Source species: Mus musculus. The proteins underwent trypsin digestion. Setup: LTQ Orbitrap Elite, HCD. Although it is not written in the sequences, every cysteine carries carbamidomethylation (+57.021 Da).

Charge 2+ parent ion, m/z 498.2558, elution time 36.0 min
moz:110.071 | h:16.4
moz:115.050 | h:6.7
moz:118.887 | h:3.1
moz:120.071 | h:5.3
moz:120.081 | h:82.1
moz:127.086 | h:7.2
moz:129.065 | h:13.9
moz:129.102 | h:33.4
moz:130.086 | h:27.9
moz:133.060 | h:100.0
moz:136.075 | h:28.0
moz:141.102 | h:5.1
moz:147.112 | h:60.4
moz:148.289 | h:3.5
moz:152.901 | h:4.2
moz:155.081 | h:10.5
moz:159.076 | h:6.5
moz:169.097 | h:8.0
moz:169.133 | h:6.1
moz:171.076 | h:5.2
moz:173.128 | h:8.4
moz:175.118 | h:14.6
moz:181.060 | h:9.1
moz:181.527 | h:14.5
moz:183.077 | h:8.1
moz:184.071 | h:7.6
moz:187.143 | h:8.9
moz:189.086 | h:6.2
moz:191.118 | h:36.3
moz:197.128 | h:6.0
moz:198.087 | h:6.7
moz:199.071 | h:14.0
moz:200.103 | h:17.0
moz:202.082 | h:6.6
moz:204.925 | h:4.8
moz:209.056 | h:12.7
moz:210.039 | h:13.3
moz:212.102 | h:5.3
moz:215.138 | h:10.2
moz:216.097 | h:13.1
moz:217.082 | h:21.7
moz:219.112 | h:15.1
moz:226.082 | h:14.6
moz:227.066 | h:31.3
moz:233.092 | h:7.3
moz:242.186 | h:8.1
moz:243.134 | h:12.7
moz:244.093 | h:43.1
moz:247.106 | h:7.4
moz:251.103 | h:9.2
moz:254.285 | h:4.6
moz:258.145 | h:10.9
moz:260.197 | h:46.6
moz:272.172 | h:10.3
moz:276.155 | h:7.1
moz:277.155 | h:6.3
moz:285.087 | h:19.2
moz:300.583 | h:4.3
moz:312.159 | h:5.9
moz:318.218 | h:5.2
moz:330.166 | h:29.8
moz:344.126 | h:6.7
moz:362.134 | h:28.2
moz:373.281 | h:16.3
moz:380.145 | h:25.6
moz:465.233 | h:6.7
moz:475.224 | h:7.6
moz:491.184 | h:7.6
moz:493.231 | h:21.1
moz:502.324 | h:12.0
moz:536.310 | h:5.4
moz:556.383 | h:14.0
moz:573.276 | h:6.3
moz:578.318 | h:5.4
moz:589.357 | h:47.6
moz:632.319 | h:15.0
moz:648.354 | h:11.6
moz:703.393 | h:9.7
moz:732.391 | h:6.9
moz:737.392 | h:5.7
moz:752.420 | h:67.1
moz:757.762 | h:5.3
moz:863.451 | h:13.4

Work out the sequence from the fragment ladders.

The precursor at m/z 498.2558 with charge 2+ has a neutral mass of 994.497 Da.

y series from the C-terminal end, starting value H2O + H+ (19.018):
y1 147.112: +128.094 = K
y2 260.197: +113.085 = L/I
y3 373.281: +113.084 = L/I
y4 502.324: +129.043 = E
y5 589.357: +87.033 = S
y6 752.420: +163.063 = Y
Subtracting the last y ion from MH+: 243.08 = a gap consistent with D + Q, or E + N, or G + W

Putting the steps together: (243.08 Da)YSELLK. This is not a full sequence. Each L may be isoleucine.

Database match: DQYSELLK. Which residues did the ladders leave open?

The gap of 243.08 is DQ, calculated 243.086.
Peptide mass: 994.497 Da (calculated).

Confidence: 0.99
Fragment assignments: 147.112 (y1+), 260.197 (y2+), 373.281 (y3+), 502.324 (y4+), 589.357 (y5+), 752.420 (y6+), 244.093 (b2+), 129.102 (y1-H2O+), 130.086 (y1-NH3+), 242.186 (y2-H2O+), 863.451 (y7-NH3+), 226.082 (b2-H2O+), 227.066 (b2-NH3+), 216.097 (a2+), 330.166 (int SEL), 362.134 (int YSE-H2O), 380.145 (int YSE), 493.231 (int YSEL), 136.075 (Imm-Y)